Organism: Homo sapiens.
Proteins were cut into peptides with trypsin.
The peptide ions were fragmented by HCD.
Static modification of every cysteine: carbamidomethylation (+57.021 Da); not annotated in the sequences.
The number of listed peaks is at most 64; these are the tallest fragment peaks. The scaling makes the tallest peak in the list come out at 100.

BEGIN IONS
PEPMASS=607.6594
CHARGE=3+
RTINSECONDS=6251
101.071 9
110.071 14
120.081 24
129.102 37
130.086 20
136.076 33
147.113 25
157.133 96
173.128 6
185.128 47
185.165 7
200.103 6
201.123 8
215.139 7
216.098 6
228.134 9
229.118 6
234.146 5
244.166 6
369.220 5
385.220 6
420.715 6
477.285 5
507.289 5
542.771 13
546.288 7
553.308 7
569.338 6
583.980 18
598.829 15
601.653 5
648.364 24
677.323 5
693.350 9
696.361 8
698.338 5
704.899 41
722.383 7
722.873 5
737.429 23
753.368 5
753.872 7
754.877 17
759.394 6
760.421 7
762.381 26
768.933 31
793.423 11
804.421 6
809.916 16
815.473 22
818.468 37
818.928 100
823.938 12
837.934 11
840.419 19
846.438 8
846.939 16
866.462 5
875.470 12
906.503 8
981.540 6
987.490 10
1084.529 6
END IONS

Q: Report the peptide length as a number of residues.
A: The peptide is 16 residues long.

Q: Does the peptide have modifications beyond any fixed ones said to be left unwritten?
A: The answer is no.

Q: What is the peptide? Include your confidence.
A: ALIDRPAPFFERSSSK
Match confidence: 0.99
Could also be: none close

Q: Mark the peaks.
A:
m/z 120.081: imm F
m/z 129.102: y1-18
m/z 130.086: y1-17
m/z 147.113: y1
m/z 157.133: a2
m/z 185.128: b2
m/z 201.123: internal ID-28
m/z 229.118: internal ID
m/z 234.146: y2
m/z 369.220: b7^2
m/z 385.220: internal IDR
m/z 420.715: y7^2
m/z 542.771: y9^2
m/z 546.288: y14^3
m/z 569.338: b5
m/z 583.980: y15^3
m/z 601.653: parent-18^3
m/z 693.350: y6
m/z 696.361: y12-17^2
m/z 737.429: b7
m/z 753.368: y13-18^2
m/z 753.872: y13-17^2
m/z 762.381: y13^2
m/z 809.916: y14-18^2
m/z 818.928: y14^2
m/z 837.934: b15^2
m/z 840.419: y7
m/z 866.462: y15-18^2
m/z 875.470: y15^2
m/z 981.540: b9
m/z 987.490: y8
m/z 1084.529: y9